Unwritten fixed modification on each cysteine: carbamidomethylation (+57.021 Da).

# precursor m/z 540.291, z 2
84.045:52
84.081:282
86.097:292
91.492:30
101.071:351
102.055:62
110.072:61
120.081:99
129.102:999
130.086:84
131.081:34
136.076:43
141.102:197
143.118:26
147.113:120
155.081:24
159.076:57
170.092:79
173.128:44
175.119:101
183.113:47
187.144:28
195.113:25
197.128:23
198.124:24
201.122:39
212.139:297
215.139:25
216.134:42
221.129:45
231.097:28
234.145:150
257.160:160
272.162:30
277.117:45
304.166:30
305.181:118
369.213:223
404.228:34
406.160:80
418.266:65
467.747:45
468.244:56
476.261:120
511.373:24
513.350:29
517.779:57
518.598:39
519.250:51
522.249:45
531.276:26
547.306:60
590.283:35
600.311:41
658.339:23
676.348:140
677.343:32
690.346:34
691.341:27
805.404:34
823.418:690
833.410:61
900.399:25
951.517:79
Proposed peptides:
- KAGFEELTGK (confidence 0.98)
PTMs: none | Chemical formula: C48H78N12O16 | Calculated mass: 1078.5659 Da | Explained intensity: 54% | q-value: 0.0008
Labelled peaks:
- 84.045: imm(E-H2O)
- 84.081: imm(K-NH3)
- 86.097: imm(L/I)
- 102.055: imm(E)
- 120.081: imm(F)
- 129.102: y1-H2O
- 130.086: y1-NH3
- 147.113: y1
- 183.113: b2-NH3
- 257.160: b3
- 272.162: internal LTG
- 305.181: y3
- 404.228: b4
- 406.160: internal FEE
- 418.266: y4
- 547.306: y5
- 658.339: y6-H2O
- 676.348: y6
- 805.404: y7-H2O
- 823.418: y7

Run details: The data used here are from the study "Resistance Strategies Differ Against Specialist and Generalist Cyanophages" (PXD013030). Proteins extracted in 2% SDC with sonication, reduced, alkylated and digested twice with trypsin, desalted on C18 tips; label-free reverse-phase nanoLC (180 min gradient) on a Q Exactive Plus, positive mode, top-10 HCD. The sample: organism: Synechococcus; treatment: cyanophage infection. The enzyme used for digestion was trypsin. Which fragmentation method? HCD.